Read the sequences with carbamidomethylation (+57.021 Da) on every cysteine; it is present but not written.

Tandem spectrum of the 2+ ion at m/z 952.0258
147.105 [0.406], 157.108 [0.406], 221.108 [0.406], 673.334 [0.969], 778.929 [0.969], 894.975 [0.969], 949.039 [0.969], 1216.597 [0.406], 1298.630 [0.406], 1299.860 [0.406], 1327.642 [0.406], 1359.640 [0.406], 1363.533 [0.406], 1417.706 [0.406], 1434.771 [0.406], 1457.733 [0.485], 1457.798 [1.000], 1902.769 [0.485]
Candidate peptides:
#1 RHSEFVSYPIQLVVTK: 60%
Peaks accounted for:
147.105 [0.406] (unknown), 157.108 [0.406] (unknown), 221.108 [0.406] (unknown), 673.334 [0.969] (unknown), 778.929 [0.969] (b_13 2+), 894.975 [0.969] (unknown), 949.039 [0.969] (unknown), 1216.597 [0.406] (b_10), 1298.630 [0.406] (unknown), 1299.860 [0.406] (unknown), 1327.642 [0.406] (b_11-NH3), 1359.640 [0.406] (unknown), 1363.533 [0.406] (unknown), 1417.706 [0.406] (unknown), 1434.771 [0.406] (unknown), 1457.733 [0.485] (b_12), 1457.798 [1.000] (unknown), 1902.769 [0.485] (unknown)

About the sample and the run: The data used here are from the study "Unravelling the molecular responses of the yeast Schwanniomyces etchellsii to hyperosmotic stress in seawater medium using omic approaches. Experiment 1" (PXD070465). The sample: organism: Schwanniomyces etchellsii; strain: CECT 11406; material: yeast cells. The peptides result from digestion with trypsin. Instrument | TripleTOF 6600+.